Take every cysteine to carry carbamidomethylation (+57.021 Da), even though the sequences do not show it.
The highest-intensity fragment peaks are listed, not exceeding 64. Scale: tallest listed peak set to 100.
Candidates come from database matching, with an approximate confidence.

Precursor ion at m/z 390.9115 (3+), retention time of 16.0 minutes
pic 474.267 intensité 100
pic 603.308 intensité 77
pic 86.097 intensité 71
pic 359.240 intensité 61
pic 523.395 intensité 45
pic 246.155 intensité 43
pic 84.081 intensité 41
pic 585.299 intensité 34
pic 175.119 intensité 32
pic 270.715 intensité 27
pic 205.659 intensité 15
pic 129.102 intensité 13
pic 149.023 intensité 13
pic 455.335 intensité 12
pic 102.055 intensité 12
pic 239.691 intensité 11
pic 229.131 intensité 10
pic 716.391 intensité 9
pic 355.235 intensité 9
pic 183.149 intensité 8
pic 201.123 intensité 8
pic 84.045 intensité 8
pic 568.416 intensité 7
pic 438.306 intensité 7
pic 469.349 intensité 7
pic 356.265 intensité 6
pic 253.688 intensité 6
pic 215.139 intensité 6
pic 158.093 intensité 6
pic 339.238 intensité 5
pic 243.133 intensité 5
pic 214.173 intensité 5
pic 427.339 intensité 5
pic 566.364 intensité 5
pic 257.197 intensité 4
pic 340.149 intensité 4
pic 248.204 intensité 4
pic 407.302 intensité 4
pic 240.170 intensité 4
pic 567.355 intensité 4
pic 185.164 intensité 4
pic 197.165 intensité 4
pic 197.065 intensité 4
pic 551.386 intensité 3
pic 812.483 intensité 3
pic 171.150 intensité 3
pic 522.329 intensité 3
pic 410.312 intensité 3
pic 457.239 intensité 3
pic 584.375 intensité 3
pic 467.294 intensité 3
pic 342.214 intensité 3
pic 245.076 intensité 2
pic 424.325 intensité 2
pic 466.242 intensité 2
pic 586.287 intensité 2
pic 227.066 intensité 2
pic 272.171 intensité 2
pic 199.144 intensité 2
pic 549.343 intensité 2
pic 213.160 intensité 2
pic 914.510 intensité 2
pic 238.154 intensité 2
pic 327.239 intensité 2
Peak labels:
175.119: y1 +R
246.155: y2 +A
359.240: y3 +L
474.267: y4 +D
603.308: y5 +E
716.391: y6 +L
257.197: b2 +KK
129.102: b2^2+
356.265: b3 +V
455.335: b4 +V
568.416: b5 +L
812.483: b7 +ED
158.093: y1-NH3
229.131: y2-NH3
342.214: y3-NH3
457.239: y4-NH3
585.299: y5-H2O
586.287: y5-NH3
240.170: b2-NH3
339.238: b3-NH3
438.306: b4-NH3
551.386: b5-NH3
427.339: a4
171.150: internal-VV-CO
185.164: internal-VL-CO
199.144: internal-VV
213.160: internal-VL
215.139: internal-LE-CO
227.066: internal-ED-H2O
243.133: internal-LE
245.076: internal-ED
327.239: internal-KVV
84.045: imm E-H2O
84.081: imm K-NH3
86.097: imm L/I
102.055: imm E
First choice: KKVVLEDLAR
How sure: 0.99
Calculated mass: 1169.7132 Da | Precursor mass error: -0.5 ppm | Backbone bonds with an ion: 8 of 9

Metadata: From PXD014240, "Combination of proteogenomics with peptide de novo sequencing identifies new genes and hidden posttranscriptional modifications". Sample species: Sordaria macrospora. Recorded for this sample: strain: R19027 (wild type); genotype: wild type; genome: PRJNA391581; material: mycelium; time: 7 days; medium: BMM liquid medium; method: trypsin digestion, pH 8. Digestion protease: trypsin.